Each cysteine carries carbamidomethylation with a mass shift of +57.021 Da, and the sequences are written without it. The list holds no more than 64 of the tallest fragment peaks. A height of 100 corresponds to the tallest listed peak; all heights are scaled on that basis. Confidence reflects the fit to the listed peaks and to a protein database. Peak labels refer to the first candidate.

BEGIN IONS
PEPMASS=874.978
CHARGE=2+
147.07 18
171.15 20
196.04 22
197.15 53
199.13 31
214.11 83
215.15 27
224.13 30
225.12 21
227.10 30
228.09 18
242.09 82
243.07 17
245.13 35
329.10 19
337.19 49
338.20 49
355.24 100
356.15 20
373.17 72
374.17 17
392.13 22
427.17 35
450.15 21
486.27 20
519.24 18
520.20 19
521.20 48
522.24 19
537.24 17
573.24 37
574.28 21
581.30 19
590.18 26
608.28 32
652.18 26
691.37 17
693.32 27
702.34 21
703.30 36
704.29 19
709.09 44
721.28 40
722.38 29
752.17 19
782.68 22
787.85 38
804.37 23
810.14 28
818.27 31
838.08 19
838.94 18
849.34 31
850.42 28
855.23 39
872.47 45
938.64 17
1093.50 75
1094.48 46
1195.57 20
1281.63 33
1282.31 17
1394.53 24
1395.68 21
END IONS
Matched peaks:
147.07,y1 +K
373.17,y3 +PE
486.27,y4 +L
573.24,y5 +S
702.34,y6 +E
849.34,y7 +F
1093.50,y9 +PF
1281.63,y11 +ST
1394.53,y12 +L
242.09,b2 +QL
355.24,b3 +I
224.13,b2-H2O
337.19,b3-H2O
338.20,b3-NH3
537.24,b5-H2O
214.11,a2
374.17,y3 13C
1094.48,y9 13C
1395.68,y12 13C
Possible sequences:
1) QLILSTPFFESLPEK (99%)
Monoisotopic mass: 1747.9396 Da
Explained intensity: 41%
Cleavages seen: 10 of 14
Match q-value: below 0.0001
From protein: Transcriptional regulator, Crp/Fnr family (Tery_1557, Q115I7)
Protein positions: 15-29
Protein's organism: Trichodesmium erythraeum
Observed mass: 1747.941 Da
Order taken from the database: Q1-L2, S5-T6, P7-F8, P13-E14

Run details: The material is from Trichodesmium erythraeum IMS101. Recorded for this sample: strain: IMS101. Enzyme used for proteolysis: trypsin. Mass spectrometer used: Orbitrap Fusion. Fragment tolerance: 0.5 m/z.